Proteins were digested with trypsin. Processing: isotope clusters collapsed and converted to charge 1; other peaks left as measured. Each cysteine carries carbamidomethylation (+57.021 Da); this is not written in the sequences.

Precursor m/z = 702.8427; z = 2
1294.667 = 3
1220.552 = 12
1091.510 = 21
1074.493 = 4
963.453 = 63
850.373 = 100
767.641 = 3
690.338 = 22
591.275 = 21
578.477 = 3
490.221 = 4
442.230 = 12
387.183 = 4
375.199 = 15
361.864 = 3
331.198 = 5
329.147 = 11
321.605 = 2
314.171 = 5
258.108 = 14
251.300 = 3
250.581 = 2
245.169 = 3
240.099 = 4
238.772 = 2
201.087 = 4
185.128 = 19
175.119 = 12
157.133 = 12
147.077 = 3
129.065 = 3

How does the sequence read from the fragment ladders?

With m/z 702.8427 and charge 2+, the precursor has a neutral mass of 1403.671 Da.

y series, C-terminal end first, starting from the mass of water plus a proton (19.018):
y1 175.119: +156.101 = R
y3 375.199: +200.080 = a gap that could be A + E
y4 490.221: +115.022 = D
y5 591.275: +101.054 = T
y6 690.338: +99.063 = V
y7 850.373: +160.035 = C(+57.02)
y8 963.453: +113.080 = L/I
y9 1091.510: +128.057 = Q
y10 1220.552: +129.042 = E
From the end of the y ladder to the whole peptide (MH+): 184.13 = a gap that could be A + L/I

Series: b; read from: N-terminus; start: a proton (1.007):
b2 185.128: +184.121 = a gap that could be A + L/I
b3 314.171: +129.043 = E
b4 442.230: +128.059 = Q

From these steps alone: {184.121}EQLCVTD{200.080}R. Read L as L or I.

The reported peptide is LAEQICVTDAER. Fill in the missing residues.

184.121 Da is LA, whose residues add up to 184.121.
200.080 Da is AE, whose residues add up to 200.080.
Calculated mass 1403.671 Da; observed 1403.671 Da.

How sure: confident, 99%
Fragment assignments:
y1	175.119
y3	375.199
y4	490.221
y5	591.275
y6	690.338
y7	850.373
y8	963.453
y9	1091.510
y10	1220.552
b2	185.128
b3	314.171
b4	442.230
y9-NH3	1074.493
a2	157.133
internal-AE	201.087
internal-EQ-H2O	240.099
internal-EQ	258.108
internal-AEQ	329.147